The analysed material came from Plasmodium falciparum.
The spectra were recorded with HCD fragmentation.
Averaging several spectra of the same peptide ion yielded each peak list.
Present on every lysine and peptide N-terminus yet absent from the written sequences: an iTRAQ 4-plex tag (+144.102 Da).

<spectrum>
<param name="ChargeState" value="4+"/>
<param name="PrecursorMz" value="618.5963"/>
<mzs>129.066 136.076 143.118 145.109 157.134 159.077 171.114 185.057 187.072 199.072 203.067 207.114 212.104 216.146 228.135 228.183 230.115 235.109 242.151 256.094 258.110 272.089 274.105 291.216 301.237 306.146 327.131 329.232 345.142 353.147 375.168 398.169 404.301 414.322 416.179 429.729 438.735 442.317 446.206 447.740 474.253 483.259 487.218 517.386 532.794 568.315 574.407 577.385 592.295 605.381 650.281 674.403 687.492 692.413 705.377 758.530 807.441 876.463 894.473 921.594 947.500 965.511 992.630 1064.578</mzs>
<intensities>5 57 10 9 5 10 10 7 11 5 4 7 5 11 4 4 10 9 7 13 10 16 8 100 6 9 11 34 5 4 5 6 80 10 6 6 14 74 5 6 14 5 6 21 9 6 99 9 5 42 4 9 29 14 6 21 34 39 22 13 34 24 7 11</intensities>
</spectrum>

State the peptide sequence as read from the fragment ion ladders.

A precursor at m/z 618.5963 with charge 4+ means a neutral mass of 2470.356 Da.

From the C-terminus, the y series, with water plus one proton (19.018) as its origin:
y1 291.216: +272.198 = K(+144.10)
y2 404.301: +113.085 = L/I
y3 517.386: +113.085 = L/I
y4 574.407: +57.021 = G
y5 687.492: +113.085 = L/I
y6 758.530: +71.038 = A
y7 921.594: +163.064 = Y
y8 992.630: +71.036 = A
Whole peptide (MH+) minus the last y ion: 1478.73 = an unread stretch

b ladder, starting at 1.007 for a proton, read from the N-terminus:
b1 216.146: +215.139 = A with the terminal +144.10
b2 329.232: +113.086 = L/I
b3 442.317: +113.085 = L/I
b4 605.381: +163.064 = Y
b5 692.413: +87.032 = S
b6 807.441: +115.028 = D
b7 894.473: +87.032 = S
b8 965.511: +71.038 = A
b9 1064.578: +99.067 = V

Across the two ladders, b 1064.578 to the complement of y 992.630: 415.16 = an unread stretch

That gives ALLYSDSAV[415.16]AYALGLLK; these steps do not settle the rest. L = Leu or Ile.

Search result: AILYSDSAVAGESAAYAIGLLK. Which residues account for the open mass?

The gap of 415.16 is AGESA, calculated 415.170.
Whole peptide: calculated 2470.356 Da, measured 2470.356.

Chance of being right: 99%
Labelled peaks:
| m/z | ion |
|---|---|
| 129.07 | internal AG |
| 136.08 | immonium Y |
| 143.12 | internal AV-CO |
| 145.11 | tag ion |
| 159.08 | internal SA |
| 171.11 | internal AV |
| 185.06 | internal SD-H2O |
| 187.07 | internal GE |
| 203.07 | internal SD |
| 207.11 | internal AY-CO |
| 212.10 | internal SAA-H2O |
| 216.15 | b1 |
| 228.14 | internal VAG |
| 230.12 | internal SAA |
| 235.11 | internal AY |
| 242.15 | internal AVA |
| 256.09 | internal DSA-H2O |
| 258.11 | internal AGE |
| 274.11 | internal DSA |
| 291.22 | y1 |
| 301.24 | a2 |
| 306.15 | internal AAY |
| 329.23 | b2 |
| 345.14 | internal AGES |
| 404.30 | y2 |
| 414.32 | a3 |
| 442.32 | b3 |
| 517.39 | y3 |
| 574.41 | y4 |
| 577.39 | a4 |
| 605.38 | b4 |
| 674.40 | b5-H2O |
| 687.49 | y5 |
| 692.41 | b5 |
| 758.53 | y6 |
| 807.44 | b6 |
| 876.46 | b7-H2O |
| 894.47 | b7 |
| 921.59 | y7 |
| 947.50 | b8-H2O |
| 965.51 | b8 |
| 992.63 | y8 |
| 1064.58 | b9 |